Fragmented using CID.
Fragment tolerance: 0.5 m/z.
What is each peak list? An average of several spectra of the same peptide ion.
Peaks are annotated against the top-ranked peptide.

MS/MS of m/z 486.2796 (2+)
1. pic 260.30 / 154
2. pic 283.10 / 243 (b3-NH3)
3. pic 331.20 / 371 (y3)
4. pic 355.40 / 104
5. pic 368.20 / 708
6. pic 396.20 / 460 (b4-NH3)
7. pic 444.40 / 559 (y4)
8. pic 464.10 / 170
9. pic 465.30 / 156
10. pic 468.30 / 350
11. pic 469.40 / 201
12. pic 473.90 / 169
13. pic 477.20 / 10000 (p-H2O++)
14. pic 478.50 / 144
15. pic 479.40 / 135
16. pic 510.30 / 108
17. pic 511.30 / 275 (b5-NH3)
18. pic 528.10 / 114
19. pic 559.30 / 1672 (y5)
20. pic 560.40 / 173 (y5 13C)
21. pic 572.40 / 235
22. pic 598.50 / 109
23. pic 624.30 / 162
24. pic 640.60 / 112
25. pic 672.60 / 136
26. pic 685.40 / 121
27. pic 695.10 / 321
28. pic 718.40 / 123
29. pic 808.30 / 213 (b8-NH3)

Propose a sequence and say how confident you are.
1. QGNIDLALK | confident

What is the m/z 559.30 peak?
For m/z 559.30, the assignment is y5: the last 5 residues (DLALK), charge 1+.